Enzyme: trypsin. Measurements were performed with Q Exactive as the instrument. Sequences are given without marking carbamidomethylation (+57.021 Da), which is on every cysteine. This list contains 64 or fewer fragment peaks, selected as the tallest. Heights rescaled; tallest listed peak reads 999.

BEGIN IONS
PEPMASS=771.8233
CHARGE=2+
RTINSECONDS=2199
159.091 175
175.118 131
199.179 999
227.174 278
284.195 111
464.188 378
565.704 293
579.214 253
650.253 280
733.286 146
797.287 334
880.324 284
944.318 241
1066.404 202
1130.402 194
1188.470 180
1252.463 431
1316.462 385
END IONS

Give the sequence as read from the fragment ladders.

Neutral mass 1541.632 Da (precursor m/z 771.8233, 2+).

y series (read from the C-terminus; start 19.018, water plus a proton):
y1 175.118: +156.100 = R
y3 464.188: +289.070 = a mass that would fit C(+57.02) + E
y4 579.214: +115.026 = D
y5 650.253: +71.039 = A
y6 797.287: +147.034 = M(+15.99)
y7 944.318: +147.031 = M(+15.99)
y8 1130.402: +186.084 = W
y? 1316.462: +186.060 = a mass that would fit W, or A + D, or E + G
MH+ minus the last y ion: 226.18 = tentatively L/I + L/I

b ladder, starting at 1.007 for a proton, read from the N-terminus:
b2 227.174: +226.167 = tentatively L/I + L/I
b3 284.195: +57.021 = G

Between the cleavages of b 284.195 and y 1130.402, by the precursor mass: 129.05 = E

Putting the steps together: [226.167]GEWM(ox)M(ox)AD[289.070]R. This is not a full sequence.

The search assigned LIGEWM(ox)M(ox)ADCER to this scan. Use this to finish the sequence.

226.167 = LI (calculated 226.168)
289.070 = C(cam)E (calculated 289.073)
Calculated mass 1541.631 Da; observed 1541.632 Da.

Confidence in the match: confident, 99%
Ions assigned:
Imm-W: 159.091
y1+: 175.118
a2+: 199.179
b2+: 227.174
b3+: 284.195
y3+: 464.188
y8++: 565.704
y4+: 579.214
y5+: 650.253
y6-CH4SO+: 733.286
y6+: 797.287
y7-CH4SO+: 880.324
y7+: 944.318
y8-CH4SO+: 1066.404
y8+: 1130.402
y10-CH4SO+: 1252.463
y10+: 1316.462